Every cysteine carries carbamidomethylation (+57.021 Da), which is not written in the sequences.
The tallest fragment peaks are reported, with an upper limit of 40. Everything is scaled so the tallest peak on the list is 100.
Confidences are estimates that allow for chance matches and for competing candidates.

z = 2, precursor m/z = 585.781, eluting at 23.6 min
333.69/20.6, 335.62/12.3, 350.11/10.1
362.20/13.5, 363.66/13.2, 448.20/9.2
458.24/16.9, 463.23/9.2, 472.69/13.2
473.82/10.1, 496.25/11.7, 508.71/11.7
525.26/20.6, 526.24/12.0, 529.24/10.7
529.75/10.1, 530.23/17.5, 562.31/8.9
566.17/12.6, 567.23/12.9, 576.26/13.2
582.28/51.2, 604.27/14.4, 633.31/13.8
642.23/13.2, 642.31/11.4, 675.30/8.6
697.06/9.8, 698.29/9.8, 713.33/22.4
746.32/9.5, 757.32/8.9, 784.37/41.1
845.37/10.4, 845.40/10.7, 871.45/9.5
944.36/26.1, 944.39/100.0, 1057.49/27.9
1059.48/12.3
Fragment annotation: {"y4": 362.20, "y5 +Y": 525.26, "y6 +G": 582.28, "y7 +M": 713.33, "y8 +A": 784.37, "y9 +C": 944.39, "y9^2": 472.69, "y10 +L": 1057.49, "y10^2": 529.24, "b4": 458.24}
Possible sequences: {"ILCAMGYSGAK": "99%"}
Modifications: only the fixed ones
Elemental formula: C50H83N13O15S2
Matched intensity: 47%
Bonds covered: 7 of 10
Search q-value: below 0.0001
Measured neutral mass: 1169.547 Da
Order not shown by the fragments: S8-K11

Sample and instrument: Protease used: trypsin.